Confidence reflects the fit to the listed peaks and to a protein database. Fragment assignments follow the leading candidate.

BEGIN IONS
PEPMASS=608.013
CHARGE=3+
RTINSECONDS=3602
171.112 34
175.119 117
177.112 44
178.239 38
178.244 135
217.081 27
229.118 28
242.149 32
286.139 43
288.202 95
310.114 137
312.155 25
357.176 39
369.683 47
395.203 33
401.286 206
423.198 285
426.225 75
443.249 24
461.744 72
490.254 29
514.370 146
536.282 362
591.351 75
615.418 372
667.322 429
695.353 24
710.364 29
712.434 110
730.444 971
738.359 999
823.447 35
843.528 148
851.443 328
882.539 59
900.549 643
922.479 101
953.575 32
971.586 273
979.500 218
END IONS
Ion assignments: 175.119 [y1+ +R], 288.202 [y2+ +I], 401.286 [y3+ +L], 514.370 [y4+ +L], 615.418 [y5+ +T], 730.444 [y6+ +D], 843.528 [y7+ +I], 900.549 [y8+ +G], 971.586 [y9+ +A], 310.114 [b2+ +[Carbamyl]-EH], 423.198 [b3+ +L], 536.282 [b4+ +L], 667.322 [b5+ +M], 738.359 [b6+ +A], 369.683 [b6++], 851.443 [b7+ +L], 426.225 [b7++], 922.479 [b8+ +A], 461.744 [b8++], 979.500 [b9+ +G], 490.254 [b9++], 712.434 [y6-H2O+], 882.539 [y8-H2O+], 953.575 [y9-H2O+], 395.203 [a3+], 710.364 [a6+], 823.447 [a7+], 171.112 [int. GI], 217.081 [int. DT], 229.118 [int. ID], 242.149 [int. LAG], 286.139 [int. GID], 357.176 [int. AGID], 443.249 [int. IDTL]
Call: [Carbamyl]-EHLLMALAGIDTLLIR
How sure: probable
Modified residues: carbamylation on the N-terminus
Calculated mass: 1821.0182 Da
Share of listed intensity explained: 95%
Cleavages seen: 14 of 15
Species: Homo sapiens
Order taken from the database: E1-H2

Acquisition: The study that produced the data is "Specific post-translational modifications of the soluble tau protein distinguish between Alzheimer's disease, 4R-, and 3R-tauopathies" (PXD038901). Taxonomy: Homo sapiens. Experimental condition: material: post mortem brain cortex. Protease for the digest: trypsin. Acquisition: HCD on Orbitrap Fusion Lumos.